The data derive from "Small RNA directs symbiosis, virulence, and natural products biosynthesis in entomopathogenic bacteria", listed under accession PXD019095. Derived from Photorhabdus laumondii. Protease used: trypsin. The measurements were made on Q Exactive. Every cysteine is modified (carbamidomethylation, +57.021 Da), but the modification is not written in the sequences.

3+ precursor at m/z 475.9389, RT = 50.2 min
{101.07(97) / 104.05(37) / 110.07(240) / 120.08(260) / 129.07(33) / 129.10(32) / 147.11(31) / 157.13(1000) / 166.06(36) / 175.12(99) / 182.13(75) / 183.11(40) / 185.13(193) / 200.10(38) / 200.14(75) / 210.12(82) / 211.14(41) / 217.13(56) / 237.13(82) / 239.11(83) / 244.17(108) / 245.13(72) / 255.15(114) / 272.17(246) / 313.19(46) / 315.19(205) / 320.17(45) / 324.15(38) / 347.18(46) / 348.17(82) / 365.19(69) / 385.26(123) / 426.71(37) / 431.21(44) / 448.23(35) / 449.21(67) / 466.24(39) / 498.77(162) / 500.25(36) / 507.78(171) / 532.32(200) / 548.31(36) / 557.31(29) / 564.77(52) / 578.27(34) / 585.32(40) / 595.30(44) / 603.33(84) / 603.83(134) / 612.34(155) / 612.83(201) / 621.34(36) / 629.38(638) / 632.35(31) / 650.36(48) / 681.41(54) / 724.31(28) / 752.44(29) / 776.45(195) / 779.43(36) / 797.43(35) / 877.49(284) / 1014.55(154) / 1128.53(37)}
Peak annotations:
| m/z | ion |
|---|---|
| 157.13 | a2 |
| 629.38 | y5 |
| 877.49 | y7 |
| 120.08 | imm(F) |
| 272.17 | y2 |
| 110.07 | imm(H) |
| 315.19 | y5²⁺ |
| 612.83 | y10-NH3²⁺ |
| 532.32 | y4 |
| 776.45 | y6 |
| 185.13 | b2 |
| 507.78 | y8²⁺ |
| 498.77 | y8-H2O²⁺ |
| 1014.55 | y8 |
| 385.26 | y3 |
| 255.15 | y2-NH3 |
| 175.12 | y1 |
| 101.07 | imm(Q) |
| 239.11 | int. HT |
| 237.13 | int. VH |
| 245.13 | int. FP |
| 365.19 | int. QVH |
| 217.13 | int. FP-CO |
| 650.36 | b6 |
| 313.19 | b3 |
| 211.14 | int. IP |
| 466.24 | int. QVHT |
| 621.34 | y10²⁺ |
| 548.31 | y9-H2O²⁺ |
| 779.43 | b7-H2O |
| 797.43 | b7 |
| 632.35 | b6-H2O |
| 557.31 | y9²⁺ |
First choice: AIQVHTFPFIPR
Probability correct: 99%
Also possible: nothing close
Monoisotopic mass: 1424.7929 Da
Share of listed intensity explained: 76%
From protein: Glycosyltransferase (GPY51_15980, A0A6L9JRG7)
Protein's organism: Photorhabdus laumondii
Order not fixed by the main ion series: A1-I2